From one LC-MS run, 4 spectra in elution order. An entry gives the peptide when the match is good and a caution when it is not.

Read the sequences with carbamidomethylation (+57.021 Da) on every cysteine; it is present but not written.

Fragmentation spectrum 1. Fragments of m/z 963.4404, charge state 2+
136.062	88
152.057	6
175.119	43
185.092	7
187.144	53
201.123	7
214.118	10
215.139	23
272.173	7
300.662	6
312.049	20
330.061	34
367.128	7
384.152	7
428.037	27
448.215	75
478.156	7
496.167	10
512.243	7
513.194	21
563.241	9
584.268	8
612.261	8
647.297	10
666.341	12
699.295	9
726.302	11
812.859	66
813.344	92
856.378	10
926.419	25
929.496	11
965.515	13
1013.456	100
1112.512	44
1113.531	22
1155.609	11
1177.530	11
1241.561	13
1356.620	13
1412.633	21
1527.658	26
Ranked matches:
* TISPN[+0.9840]GNEVSLSYDGTDR | 0.99
Peak identities: y1 = 175.119; internal SP = 185.092; a2 = 187.144; internal IS = 201.123; b2 = 215.139; internal PN[+0.9840]GN = 384.152; y4 = 448.215; internal PN[+0.9840]GNE = 513.194; y5 = 563.241; internal PN[+0.9840]GNEV = 612.261; y6 = 726.302; y15^2 = 812.859; y7 = 813.344; y16^2 = 856.378; y8 = 926.419; y9 = 1013.456; y10 = 1112.512; b11 = 1113.531; y11 = 1241.561; y13 = 1412.633; y14 = 1527.658

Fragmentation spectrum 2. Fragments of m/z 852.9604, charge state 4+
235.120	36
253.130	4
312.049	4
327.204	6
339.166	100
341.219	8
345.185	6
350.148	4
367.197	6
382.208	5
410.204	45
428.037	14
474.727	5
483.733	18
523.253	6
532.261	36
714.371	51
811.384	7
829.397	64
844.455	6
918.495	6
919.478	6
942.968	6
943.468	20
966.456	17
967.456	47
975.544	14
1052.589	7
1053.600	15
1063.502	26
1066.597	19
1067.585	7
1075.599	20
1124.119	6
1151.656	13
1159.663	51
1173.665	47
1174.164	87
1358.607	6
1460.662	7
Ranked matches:
* EAAIRALQAAGLEVTAIRDVTPVPHN[+0.9840]GCRPPK | 0.90
Peak identities: y3 = 341.219; internal PHN[+0.9840] = 350.148; b4-H2O = 367.197; y8^2 = 483.733; y9^2 = 532.261; y6 = 714.371; y7 = 829.397; y8 = 966.456; b19^2 = 975.544; b11 = 1052.589; y9 = 1063.502; b21-H2O^2 = 1066.597; b21^2 = 1075.599; b22^2 = 1124.119; b23^2 = 1173.665; b23^2 13C = 1174.164

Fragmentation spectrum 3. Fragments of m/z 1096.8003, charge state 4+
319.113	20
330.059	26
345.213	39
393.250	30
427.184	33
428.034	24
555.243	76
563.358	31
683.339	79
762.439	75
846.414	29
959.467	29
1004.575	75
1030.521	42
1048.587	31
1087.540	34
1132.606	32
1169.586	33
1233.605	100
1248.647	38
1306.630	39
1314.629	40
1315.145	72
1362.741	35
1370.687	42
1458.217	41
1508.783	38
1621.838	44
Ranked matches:
* LGIPEAEQKYLAGVSAQYESEVVYHN[+0.9840]MKEDLEAQGIVFK | 0.25
* LGIPEAEQKYLAGVSAQYESEVVYHNMKEDLEAQGIVFK isolated at M+1 | 0.15
* none of these | 0.60
A deamidated peptide is hard to tell from a heavier isotope of the unmodified one.
Peak identities, taking the likeliest candidate: y3 = 393.250; internal PEAE = 427.184; internal PEAEQ = 555.243; y5 = 563.358; internal PEAEQK = 683.339; y7 = 762.439; y9 = 1004.575; y21^2 = 1233.605; y11 = 1248.647; y22-NH3^2 = 1306.630; y22^2 = 1315.145; y25^2 = 1458.217

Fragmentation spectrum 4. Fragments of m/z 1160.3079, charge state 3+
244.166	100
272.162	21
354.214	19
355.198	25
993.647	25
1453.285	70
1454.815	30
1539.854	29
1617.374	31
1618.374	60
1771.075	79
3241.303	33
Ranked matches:
* TLGLIYSQRVLLALIDTGLTREEAYDTVQPK isolated at M+2 | 0.60
* none of these | 0.40
Peak identities: y2 = 244.166; b3 = 272.162; y3-H2O = 354.214; y3-NH3 = 355.198; b26^2 = 1453.285; b29^2 = 1617.374

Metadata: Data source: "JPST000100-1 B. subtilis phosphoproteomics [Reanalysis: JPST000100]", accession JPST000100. Taxon: Bacillus subtilis. Sample conditions: extract: phosphopeptide enrichment. Digestion protease: trypsin. The instrument in this experiment was TripleTOF 5600.